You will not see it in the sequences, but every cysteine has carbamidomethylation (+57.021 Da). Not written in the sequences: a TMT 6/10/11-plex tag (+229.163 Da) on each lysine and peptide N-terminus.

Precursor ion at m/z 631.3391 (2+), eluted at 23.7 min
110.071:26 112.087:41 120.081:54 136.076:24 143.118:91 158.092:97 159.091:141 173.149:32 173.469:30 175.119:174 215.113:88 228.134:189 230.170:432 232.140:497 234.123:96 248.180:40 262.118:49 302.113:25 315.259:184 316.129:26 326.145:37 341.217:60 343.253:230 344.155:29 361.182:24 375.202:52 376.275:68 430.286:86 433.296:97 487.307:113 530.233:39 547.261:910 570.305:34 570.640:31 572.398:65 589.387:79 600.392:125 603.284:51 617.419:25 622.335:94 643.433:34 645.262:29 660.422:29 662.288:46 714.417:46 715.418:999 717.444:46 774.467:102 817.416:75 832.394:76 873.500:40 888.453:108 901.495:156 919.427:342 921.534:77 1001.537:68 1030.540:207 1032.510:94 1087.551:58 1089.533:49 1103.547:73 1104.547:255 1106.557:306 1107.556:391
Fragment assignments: y1 (175.119) | y2 (232.140) | y3 (361.182) | y4 (547.261) | y5 (662.288) | y7 (832.394) | y8 (919.427) | b1 (343.253) | b2 (430.286) | b3 (487.307) | b4 (600.392) | b5 (715.418) | b6 (901.495) | b7 (1030.540) | b8 (1087.551) | y1-NH3 (158.092) | y2-NH3 (215.113) | y3-NH3 (344.155) | y4-NH3 (530.233) | y5-NH3 (645.262) | a1 (315.259) | a4 (572.398) | a6 (873.500) | parent-H2O^2 (622.335) | int DW (302.113) | int WE (316.129) | imm. R-NH3 (112.087) | imm. W (159.091) | cleaved tag (230.170)
Candidates, best first:
1) ISGIDWEGR	high
Modifications: only the fixed ones | Elemental formula: C53[13C]4H89N14[15N]O17 | Calculated monoisotopic mass: 1260.6665 Da | Explained intensity: 65% | Bond coverage: 8 of 8 | From protein: Peptidase M1 leukotriene A4 hydrolase/aminopeptidase C-terminal domain-containing protein (CTHT_0062520, G0SE57) | Location: 443-451 | Taxon: Chaetomium thermophilum | Precursor neutral mass: 1260.664 Da | Stretches of unproven order: none

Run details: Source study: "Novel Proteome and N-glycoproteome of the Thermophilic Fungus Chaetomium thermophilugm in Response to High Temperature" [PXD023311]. Biological source: Thermochaetoides thermophila. Protease for the digest: trypsin. Instrument: Q Exactive Plus (fragmentation by HCD).